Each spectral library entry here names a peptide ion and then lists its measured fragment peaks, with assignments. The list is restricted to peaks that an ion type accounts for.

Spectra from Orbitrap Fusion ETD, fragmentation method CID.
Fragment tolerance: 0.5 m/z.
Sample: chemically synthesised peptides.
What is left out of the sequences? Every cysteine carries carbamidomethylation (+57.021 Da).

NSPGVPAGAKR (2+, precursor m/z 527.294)
201.98   19 [b2]
339.09   19 [b4-NH3]
426.82   999 [y9++]
437.15   57 [b5-H2O]
455.15   88 [b5]
456.15   17 [b5 iso1]
470.32   54 [y10++]
518.12   223 [p-H2O++]
599.29   441 [y6]
600.32   114 [y6 iso1]
755.36   29 [y8]
852.37   102 [y9]
853.33   43 [y9 iso1]
Certainty: near certain, 99%

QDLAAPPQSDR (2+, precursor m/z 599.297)
244.06   28 [b2]
340.10   37 [b3-NH3]
350.21   73 [y6++]
357.11   77 [b3]
377.10   16 [y3]
385.87   20 [y7++]
410.15   22 [b4-H2O]
411.15   170 [b4-NH3]
412.15   18 [b4-NH3 iso1]
428.11   74 [b4]
429.05   11 [b4 iso1]
471.15   45 [a5]
481.25   49 [b5-H2O]
482.12   174 [b5-NH3]
483.08   26 [b5-NH3 iso1]
499.16   277 [b5]
500.14   29 [b5 iso1]
590.40   733 [p-H2O++]
699.28   999 [y6]
700.25   173 [y6 iso1]
770.28   207 [y7]
771.33   40 [y7 iso1]
841.34   116 [y8]
842.34   21 [y8 iso1]
954.39   47 [y9]
955.34   11 [y9 iso1]
Certainty: near certain, 99%